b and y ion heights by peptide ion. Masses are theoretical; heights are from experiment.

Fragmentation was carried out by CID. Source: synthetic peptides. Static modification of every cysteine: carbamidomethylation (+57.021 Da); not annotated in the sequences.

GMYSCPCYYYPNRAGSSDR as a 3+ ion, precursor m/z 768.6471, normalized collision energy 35
232.61	1	y4(2+)
290.15	1	y2
352.13	8	b3
377.18	1	y3
431.71	1	y8(2+)
439.16	10	b4
464.21	1	y4
480.24	25	y9(2+)
521.23	1	y5
561.77	19	y10(2+)
592.27	1	y6
599.20	35	b5
643.30	18	y11(2+)
696.25	1	b6
724.83	9	y12(2+)
748.37	2	y7
804.85	5	y13(2+)
856.84	2	b13(2+)
892.35	1	b14(2+)
920.87	1	b15(2+)
933.39	100	y15(2+)
964.38	1	b16(2+)
1007.90	3	b17(2+)
1019.34	4	b8
1065.41	1	b18(2+)
1123.96	1	y18(2+)
1182.41	5	b9
1285.59	1	y11
1345.47	4	b10
1556.56	1	b12

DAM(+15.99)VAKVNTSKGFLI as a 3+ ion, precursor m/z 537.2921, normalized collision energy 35
187.07	5	b2
245.19	4	y2
289.19	1	y5(2+)
332.71	1	y6(2+)
334.11	25	b3
366.19	1	b7(2+)
383.23	2	y7(2+)
392.25	1	y3
423.21	10	b8(2+)
433.18	15	b4
440.25	5	y8(2+)
449.28	2	y4
473.74	6	b9(2+)
489.78	3	y9(2+)
504.21	19	b5
517.25	5	b10(2+)
553.83	9	y10(2+)
577.37	4	y5
581.30	15	b11(2+)
589.35	43	y11(2+)
609.81	2	b12(2+)
632.31	6	b6
638.88	78	y12(2+)
664.40	12	y6
683.35	17	b13(2+)
712.40	80	y13(2+)
731.38	55	b7
739.89	100	b14(2+)
765.45	8	y7
845.42	5	b8
879.49	3	y8
946.47	2	b9
978.56	1	y9
1033.50	2	b10
1161.59	1	b11

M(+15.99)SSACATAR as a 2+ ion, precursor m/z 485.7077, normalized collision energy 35
175.12	16	y1
235.07	50	b2
246.16	48	y2
322.11	14	b3
347.20	40	y3
393.14	9	b4
412.19	58	y8(2+)
418.24	51	y4
553.17	36	b5
578.27	80	y5
624.21	17	b6
649.31	66	y6
725.26	11	b7
736.34	100	y7
796.30	5	b8
823.37	29	y8

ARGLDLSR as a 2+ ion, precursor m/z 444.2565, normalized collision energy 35
175.12	11	y1
228.15	7	b2
257.14	1	b5(2+)
262.15	2	y2
285.17	1	b3
302.18	1	y5(2+)
313.68	1	b6(2+)
357.20	6	b7(2+)
375.24	97	y3
398.25	2	b4
408.74	2	y7(2+)
490.26	5	y4
513.28	100	b5
603.35	3	y5
626.36	9	b6
660.37	32	y6
713.39	14	b7

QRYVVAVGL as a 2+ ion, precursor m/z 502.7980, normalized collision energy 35
189.12	45	y2
274.15	1	b4(2+)
285.17	2	b2
288.19	23	y3
323.69	1	b5(2+)
359.21	42	b6(2+)
359.23	42	y4
408.74	86	b7(2+)
437.25	94	b8(2+)
438.77	1	y8(2+)
448.23	1	b3
458.30	10	y5
547.30	10	b4
557.37	1	y6
646.37	28	b5
717.40	63	b6
720.43	2	y7
816.47	100	b7
873.49	15	b8
876.53	1	y8

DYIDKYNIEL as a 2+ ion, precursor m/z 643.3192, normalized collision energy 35
261.14	13	y2
279.10	19	b2
318.16	1	b5(2+)
374.23	4	y3
390.22	1	y6(2+)
392.18	12	b3
456.71	1	b7(2+)
488.27	3	y4
504.27	5	y8(2+)
507.21	8	b4
513.25	15	b8(2+)
577.77	100	b9(2+)
585.81	1	y9(2+)
635.30	1	b5
651.33	4	y5
779.43	4	y6
798.37	9	b6
894.46	34	y7
912.41	18	b7
1007.54	28	y8
1025.49	77	b8
1154.54	18	b9
1170.60	1	y9

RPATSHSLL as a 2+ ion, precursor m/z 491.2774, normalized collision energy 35
213.63	1	b4(2+)
235.14	1	y4(2+)
245.19	6	y2
254.16	2	b2
257.14	1	b5(2+)
325.20	1	b3
325.67	24	b6(2+)
329.18	1	y6(2+)
332.22	2	y3
369.19	100	b7(2+)
413.23	1	y8(2+)
425.73	70	b8(2+)
426.25	70	b4
469.28	3	y4
513.28	6	b5
556.31	1	y5
650.34	22	b6
657.36	1	y6
728.39	1	y7
737.37	14	b7
825.45	2	y8
850.45	1	b8

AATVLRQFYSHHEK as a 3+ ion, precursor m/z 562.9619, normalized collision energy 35
207.11	1	y3(2+)
244.13	4	b3
275.64	2	y4(2+)
276.16	4	y2
319.16	4	y5(2+)
343.20	2	b4
370.72	1	b7(2+)
400.69	3	y6(2+)
413.21	7	y3
444.26	3	b8(2+)
456.28	3	b5
474.22	3	y7(2+)
525.79	5	b9(2+)
538.25	3	y8(2+)
550.27	7	y4
612.38	3	b6
616.30	11	y9(2+)
637.31	44	y5
637.84	44	b11(2+)
672.84	54	y10(2+)
706.37	11	b12(2+)
722.38	31	y11(2+)
740.44	5	b7
770.89	23	b13(2+)
772.90	100	y12(2+)
800.37	13	y6
808.42	9	y13(2+)
887.51	5	b8
947.44	2	y7
1050.57	1	b9
1075.50	1	y8
1137.61	1	b10
1274.66	1	b11